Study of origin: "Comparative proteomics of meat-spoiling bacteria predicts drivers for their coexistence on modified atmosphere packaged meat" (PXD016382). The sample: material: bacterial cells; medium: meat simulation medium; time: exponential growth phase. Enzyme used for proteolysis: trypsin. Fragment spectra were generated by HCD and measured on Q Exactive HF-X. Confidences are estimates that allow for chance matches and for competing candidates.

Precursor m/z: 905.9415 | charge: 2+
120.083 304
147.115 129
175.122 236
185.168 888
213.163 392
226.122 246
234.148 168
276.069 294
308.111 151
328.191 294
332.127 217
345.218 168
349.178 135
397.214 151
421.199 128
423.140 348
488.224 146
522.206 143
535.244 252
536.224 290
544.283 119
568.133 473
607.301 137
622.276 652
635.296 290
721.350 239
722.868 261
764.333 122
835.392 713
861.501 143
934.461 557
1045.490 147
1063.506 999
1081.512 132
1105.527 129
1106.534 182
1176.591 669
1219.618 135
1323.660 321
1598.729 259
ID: VIDC[+57.0215]FIEVNVSGEDSK - 99%
Molecular formula: C77H123N19O29S
Precursor mass error: +12.7 ppm
Explained intensity: 76%
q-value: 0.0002
From protein: Pyridoxal phosphate homeostasis protein (BTBSAS_30107, A0A1D2LWJ8)
Residues: 114-129
Order taken from the database: V1-I2, G12-E13
Interpreted peaks:
147.115 y1
234.148 y2
349.178 y3
535.244 y5
622.276 y6
721.350 y7
835.392 y8
934.461 y9
1063.506 y10
1176.591 y11
1323.660 y12
1598.729 y14
213.163 b2
328.191 b3
488.224 b4
635.296 b5
1045.490 y10-H2O
185.168 a2
607.301 a5
276.069 int DC[+57.0215]
308.111 int C[+57.0215]F
421.199 int C[+57.0215]FI
423.140 int DC[+57.0215]F
536.224 int IDC[+57.0215]F
120.083 Imm-F